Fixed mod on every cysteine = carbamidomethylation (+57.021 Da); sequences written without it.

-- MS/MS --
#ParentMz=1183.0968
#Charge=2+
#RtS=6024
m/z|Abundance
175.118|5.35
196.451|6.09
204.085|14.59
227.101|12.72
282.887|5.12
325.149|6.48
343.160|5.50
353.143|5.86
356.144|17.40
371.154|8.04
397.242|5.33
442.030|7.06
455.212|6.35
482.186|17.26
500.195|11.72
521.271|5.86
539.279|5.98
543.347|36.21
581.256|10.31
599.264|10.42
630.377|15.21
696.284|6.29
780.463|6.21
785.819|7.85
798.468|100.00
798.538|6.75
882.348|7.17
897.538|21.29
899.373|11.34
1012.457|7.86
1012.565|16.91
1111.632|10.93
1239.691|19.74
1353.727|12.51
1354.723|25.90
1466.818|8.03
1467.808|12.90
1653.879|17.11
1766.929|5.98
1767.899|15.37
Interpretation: SGPEEVNGEINGAVDVPASPSVLK (prob. 99%)
Chemical formula: C101H165N27O38
Theoretical neutral mass: 2364.1809 Da
Precursor mass error: -0.8 ppm
Bonds covered: 12 of 23
Protein: Clustered mitochondria protein homolog (si:ch211-166a6.5, A0A671VX12)
Order not shown by the fragments: S1-E4, N7-E9, G12-A13, P17-A18, P20-K24
Fragment matches:
227.101 internal PE
343.160 a4
353.143 b4-H2O
356.144 internal PEE
371.154 b4
397.242 internal PSVL
455.212 internal PEEV
482.186 b5-H2O
500.195 b5
539.279 internal PASPSV
543.347 y5
581.256 b6-H2O
599.264 b6
630.377 y6
696.284 b7-NH3
780.463 y8-H2O
798.468 y8
882.348 b9-NH3
897.538 y9
899.373 b9
1012.457 b10
1012.565 y10
1111.632 y11
1239.691 y13
1353.727 y14
1466.818 y15
1766.929 y18

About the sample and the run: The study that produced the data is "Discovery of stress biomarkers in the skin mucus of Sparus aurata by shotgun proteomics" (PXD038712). The sample was obtained from Sparus aurata. Recorded for this sample: material: skin mucus; treatment: hypoxia. The protein sample was treated with trypsin for digestion. Data were collected on Q Exactive.